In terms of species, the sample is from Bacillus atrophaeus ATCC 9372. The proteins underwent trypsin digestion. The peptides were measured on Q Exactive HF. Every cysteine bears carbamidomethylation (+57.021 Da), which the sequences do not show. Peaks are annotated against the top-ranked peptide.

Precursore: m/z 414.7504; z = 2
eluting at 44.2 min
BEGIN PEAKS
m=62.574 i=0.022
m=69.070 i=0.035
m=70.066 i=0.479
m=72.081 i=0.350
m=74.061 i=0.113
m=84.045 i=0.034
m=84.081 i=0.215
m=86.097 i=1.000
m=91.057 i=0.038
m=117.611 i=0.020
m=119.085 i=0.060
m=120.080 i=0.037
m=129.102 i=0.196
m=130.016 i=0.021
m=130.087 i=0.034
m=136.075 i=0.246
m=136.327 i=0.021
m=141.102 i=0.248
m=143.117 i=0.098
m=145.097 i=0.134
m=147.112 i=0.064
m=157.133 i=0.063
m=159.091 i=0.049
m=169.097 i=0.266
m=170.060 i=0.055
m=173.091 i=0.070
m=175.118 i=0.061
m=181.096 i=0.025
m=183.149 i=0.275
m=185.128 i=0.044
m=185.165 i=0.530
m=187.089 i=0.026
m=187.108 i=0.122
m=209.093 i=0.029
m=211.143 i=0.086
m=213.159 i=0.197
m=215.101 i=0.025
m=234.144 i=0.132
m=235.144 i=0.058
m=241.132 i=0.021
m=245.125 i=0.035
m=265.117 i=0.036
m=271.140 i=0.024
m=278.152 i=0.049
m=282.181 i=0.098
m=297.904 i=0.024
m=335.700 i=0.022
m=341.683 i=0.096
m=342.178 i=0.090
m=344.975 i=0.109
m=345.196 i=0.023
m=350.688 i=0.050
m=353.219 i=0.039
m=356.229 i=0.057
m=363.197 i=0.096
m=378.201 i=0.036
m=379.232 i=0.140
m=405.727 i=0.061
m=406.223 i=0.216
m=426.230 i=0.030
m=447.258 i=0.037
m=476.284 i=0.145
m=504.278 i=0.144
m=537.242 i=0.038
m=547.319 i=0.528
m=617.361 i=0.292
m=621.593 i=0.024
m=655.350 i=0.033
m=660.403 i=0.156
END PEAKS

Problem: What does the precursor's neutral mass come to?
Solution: Take the m/z, subtract 1.00728, multiply what remains by 2, and you get 827.486 Da.

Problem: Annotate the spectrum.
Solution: {"immonium L/I": 86.097, "y5": 547.319, "immonium P": 70.066, "b2": 169.097, "a2": 141.102, "y6": 660.403, "y4": 476.284, "y7++": 379.232, "immonium T": 74.061, "b3": 282.181, "y3": 363.197, "y1": 175.118, "b4": 353.219, "y2-NH3": 245.125}

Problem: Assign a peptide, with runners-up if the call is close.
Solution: APIALTSR - 99%

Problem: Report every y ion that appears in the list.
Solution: y1, y3, y4, y5, y6 and y7.

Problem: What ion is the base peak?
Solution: The peak at m/z 86.097 is the ion immonium L/I, which here means the immonium ion of leucine or isoleucine.